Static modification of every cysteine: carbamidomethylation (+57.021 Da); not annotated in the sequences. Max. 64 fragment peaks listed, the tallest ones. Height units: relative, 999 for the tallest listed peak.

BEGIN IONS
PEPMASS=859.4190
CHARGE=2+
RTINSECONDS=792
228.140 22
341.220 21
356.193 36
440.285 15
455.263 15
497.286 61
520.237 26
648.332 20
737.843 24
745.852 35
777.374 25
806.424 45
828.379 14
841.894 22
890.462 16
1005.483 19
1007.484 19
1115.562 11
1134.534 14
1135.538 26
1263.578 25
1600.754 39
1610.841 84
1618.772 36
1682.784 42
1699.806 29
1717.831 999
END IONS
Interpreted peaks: y4 520.237; y5 +K 648.332; y6 +E 777.374; y7 +L 890.462; y8 +D 1005.483; y9 +E 1134.534; y10 +E 1263.578; y12^2 +QV 745.852; y13 +Q 1618.772; b3 +VQQ 356.193; b4 +V 455.263; b7 +EED 828.379; y13-18 1600.754; precursor 1717.831
Plausible peptides:
  VQQVEEDLEKSEER, 0.99
PTMs: none | Elemental formula: C70H116N20O30 | Precursor error: +4.0 ppm | Share of listed intensity explained: 76% | Bonds covered: 10 of 13 | Measured neutral mass: 1716.823 Da

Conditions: The digesting enzyme was trypsin. The instrument was timsTOF Pro.